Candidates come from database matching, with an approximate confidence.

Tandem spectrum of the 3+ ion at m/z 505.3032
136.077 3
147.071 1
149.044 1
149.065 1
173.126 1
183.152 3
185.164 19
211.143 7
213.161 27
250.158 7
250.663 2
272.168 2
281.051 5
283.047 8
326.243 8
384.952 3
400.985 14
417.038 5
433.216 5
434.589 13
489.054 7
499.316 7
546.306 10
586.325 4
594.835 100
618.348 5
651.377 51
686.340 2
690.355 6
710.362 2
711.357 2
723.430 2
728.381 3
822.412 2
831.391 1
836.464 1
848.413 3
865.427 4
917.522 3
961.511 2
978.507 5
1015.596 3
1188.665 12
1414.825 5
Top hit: VLLPLLHNDARPR [99%]
Modified residues: none
Chemical formula: C68H116N22O17
Error: -0.7 ppm
Share of listed intensity explained: 81%
Bond coverage: 9 of 12
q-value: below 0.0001
Measured neutral mass: 1512.888 Da
Order not shown by the fragments: N8-D9, A10-R11, P12-R13
Annotation: 185.164 = a_2, 211.143 = int. LP, 213.161 = b_2, 250.158 = y_4 2+, 272.168 = y_2, 326.243 = b_3, 433.216 = y_7 2+, 434.589 = y_11 3+, 499.316 = y_4, 546.306 = y_9 2+, 586.325 = y_10-NH3 2+, 594.835 = y_10 2+, 651.377 = y_11 2+, 690.355 = int. PLLHND, 710.362 = y_6-H2O, 711.357 = y_6-NH3, 728.381 = y_6, 848.413 = y_7-NH3, 865.427 = y_7, 961.511 = y_8-NH3, 978.507 = y_8, 1015.596 = b_9, 1188.665 = y_10, 1414.825 = y_12

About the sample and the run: The sample derives from Sus scrofa domesticus. Recorded for this sample: material: spermatozoa. The digesting enzyme was trypsin. Mass spectrometer: TripleTOF 5600.